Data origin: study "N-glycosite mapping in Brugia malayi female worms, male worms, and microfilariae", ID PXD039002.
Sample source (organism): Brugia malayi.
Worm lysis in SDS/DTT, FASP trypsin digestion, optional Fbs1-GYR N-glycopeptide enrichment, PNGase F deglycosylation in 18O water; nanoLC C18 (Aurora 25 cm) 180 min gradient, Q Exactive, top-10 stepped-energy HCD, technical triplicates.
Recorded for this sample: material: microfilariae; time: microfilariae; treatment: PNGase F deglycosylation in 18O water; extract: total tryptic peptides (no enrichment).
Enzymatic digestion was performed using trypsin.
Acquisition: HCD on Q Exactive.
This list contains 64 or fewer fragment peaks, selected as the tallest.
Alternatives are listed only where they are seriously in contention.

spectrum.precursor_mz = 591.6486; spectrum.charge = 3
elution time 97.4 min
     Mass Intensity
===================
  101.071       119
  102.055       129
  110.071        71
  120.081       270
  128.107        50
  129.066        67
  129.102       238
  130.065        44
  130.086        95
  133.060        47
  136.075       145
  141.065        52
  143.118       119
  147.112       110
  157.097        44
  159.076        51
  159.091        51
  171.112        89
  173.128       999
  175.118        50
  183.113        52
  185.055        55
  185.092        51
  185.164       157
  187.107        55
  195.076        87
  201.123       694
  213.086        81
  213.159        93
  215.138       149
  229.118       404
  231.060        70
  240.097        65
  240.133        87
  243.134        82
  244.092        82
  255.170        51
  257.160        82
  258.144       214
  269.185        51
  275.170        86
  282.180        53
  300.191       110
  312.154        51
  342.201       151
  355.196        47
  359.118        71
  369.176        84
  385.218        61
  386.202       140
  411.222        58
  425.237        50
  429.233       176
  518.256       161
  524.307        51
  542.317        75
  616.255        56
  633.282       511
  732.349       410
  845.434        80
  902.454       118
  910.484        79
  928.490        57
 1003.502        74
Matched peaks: 101.071 = immonium Q | 102.055 = immonium E | 129.102 = y1-H2O | 130.086 = y1-NH3 | 141.065 = internal-TG-H2O | 143.118 = internal-GL-CO | 147.112 = y1 | 159.076 = internal-TG | 171.112 = internal-GL | 173.128 = a2 | 183.113 = b2-H2O | 185.164 = internal-LV-CO | 201.123 = b2 | 213.159 = internal-LV | 215.138 = internal-EI-CO | 229.118 = internal-VE | 231.060 = internal-DD | 243.134 = internal-EI | 244.092 = internal-DQ | 257.160 = y2-H2O | 258.144 = y2-NH3 | 275.170 = y2 | 282.180 = b3-H2O | 300.191 = b3 | 342.201 = internal-LVE | 359.118 = internal-DDQ | 385.218 = y3-H2O | 386.202 = y3-NH3 | 411.222 = b4-H2O | 429.233 = b4 | 518.256 = y4 | 524.307 = b5-H2O | 542.317 = b5 | 616.255 = y5-NH3 | 633.282 = y5 | 732.349 = y6 | 845.434 = y7 | 902.454 = y8 | 910.484 = b9-H2O | 928.490 = b9 | 1003.502 = y9
Assignment: SLVEIVETGLVDDQQK
Confidence: 0.99
Mass error: +2.0 ppm
Share of listed intensity explained: 80%
Precursor neutral mass: 1771.924 Da
Order not shown by the fragments: S1-L2, V6-E7, D13-Q14